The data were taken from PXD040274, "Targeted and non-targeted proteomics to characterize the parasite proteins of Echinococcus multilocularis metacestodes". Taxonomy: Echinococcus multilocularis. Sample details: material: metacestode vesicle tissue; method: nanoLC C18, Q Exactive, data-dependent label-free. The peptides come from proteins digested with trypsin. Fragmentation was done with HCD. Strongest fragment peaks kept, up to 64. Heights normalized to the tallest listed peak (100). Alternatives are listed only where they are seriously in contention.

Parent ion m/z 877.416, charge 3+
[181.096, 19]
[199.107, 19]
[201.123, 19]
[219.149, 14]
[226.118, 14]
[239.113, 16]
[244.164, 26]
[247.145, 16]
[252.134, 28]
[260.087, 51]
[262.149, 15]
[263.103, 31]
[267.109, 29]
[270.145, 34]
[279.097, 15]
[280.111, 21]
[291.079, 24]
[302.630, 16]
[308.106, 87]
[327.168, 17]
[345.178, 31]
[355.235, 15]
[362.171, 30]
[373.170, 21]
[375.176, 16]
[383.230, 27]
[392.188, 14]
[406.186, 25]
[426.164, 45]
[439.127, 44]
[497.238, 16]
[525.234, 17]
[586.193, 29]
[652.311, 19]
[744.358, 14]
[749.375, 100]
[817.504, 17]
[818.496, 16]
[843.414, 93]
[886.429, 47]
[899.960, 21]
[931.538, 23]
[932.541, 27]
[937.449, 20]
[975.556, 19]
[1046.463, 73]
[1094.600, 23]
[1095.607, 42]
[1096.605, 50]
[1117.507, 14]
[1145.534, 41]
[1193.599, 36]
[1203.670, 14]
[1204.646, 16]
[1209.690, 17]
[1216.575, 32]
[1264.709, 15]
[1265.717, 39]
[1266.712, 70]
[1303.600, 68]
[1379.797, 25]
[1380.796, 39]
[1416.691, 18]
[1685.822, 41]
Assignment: FC(+57.02)YDFVIPTALSAVC(+57.02)HPFVC(+57.02)AR
Confidence: confident, 99%
Calculated monoisotopic mass: 2629.2280 Da | Matched intensity: 48% | Bond coverage: 13 of 21 | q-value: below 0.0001 | Taxon: Echinococcus multilocularis | Order not shown by the fragments: F1-C2, Y3-D4, F5-V6, P8-T9, P17-V19, C20-R22
What each peak is: y3 406.186; y6 749.375; y7 886.429; y8 1046.463; y9 1145.534; y10 1216.575; y11 1303.600; y12 1416.691; y13(2+) 744.358; y15 1685.822; y15(2+) 843.414; y16(2+) 899.960; b2 308.106; b4 586.193; a2 280.111; int(PTA-H2O) 252.134; int(PTA) 270.145; int(DFV) 362.171; int(IPTA) 383.230; int(YDF) 426.164; int(C(+57.02)YD) 439.127; int(YDFV) 525.234